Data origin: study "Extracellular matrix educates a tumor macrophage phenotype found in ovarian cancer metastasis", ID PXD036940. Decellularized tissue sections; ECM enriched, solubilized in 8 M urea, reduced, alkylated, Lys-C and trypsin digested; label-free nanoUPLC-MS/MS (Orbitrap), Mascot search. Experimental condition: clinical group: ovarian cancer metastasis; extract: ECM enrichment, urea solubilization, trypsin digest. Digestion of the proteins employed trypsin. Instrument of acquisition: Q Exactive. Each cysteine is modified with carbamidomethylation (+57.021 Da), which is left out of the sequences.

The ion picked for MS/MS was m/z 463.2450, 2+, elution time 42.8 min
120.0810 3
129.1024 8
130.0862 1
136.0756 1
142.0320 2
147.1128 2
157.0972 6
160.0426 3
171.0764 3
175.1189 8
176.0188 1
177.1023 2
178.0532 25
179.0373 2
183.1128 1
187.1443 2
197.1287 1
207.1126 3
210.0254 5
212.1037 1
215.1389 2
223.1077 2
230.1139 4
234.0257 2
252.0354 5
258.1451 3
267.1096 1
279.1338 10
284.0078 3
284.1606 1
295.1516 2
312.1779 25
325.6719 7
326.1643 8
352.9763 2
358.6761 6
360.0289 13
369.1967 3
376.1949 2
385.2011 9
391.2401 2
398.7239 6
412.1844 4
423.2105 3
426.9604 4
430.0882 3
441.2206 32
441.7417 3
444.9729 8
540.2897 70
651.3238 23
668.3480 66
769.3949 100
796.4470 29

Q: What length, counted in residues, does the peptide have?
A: It has 7 residues.

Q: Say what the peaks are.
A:
ion	m/z
y1 +R	175.1189
y2 +H	312.1779
y3 +E	441.2206
y4 +V	540.2897
y5 +Q	668.3480
y6 +T	769.3949
y6^2+	385.2011
b1 +[+43.0058]-L	157.0972
b2 +T	258.1451
b6^2+	376.1949
y2-NH3	295.1516
y3-H2O	423.2105
y5-NH3	651.3238
y5-H2O^2+	325.6719
y5-NH3^2+	326.1643
a1	129.1024
int. TQ-H2O	212.1037
int. TQ	230.1139
int. EH	267.1096

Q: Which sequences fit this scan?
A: [+43.0058]-LTQVEHR [good, 85%]

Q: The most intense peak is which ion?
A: Ion: y6. m/z: 769.3949. Corresponds to the last 6 residues (TQVEHR), charge 1+.

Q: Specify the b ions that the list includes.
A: b1, b2 and b6.

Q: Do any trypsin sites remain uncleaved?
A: No missed sites.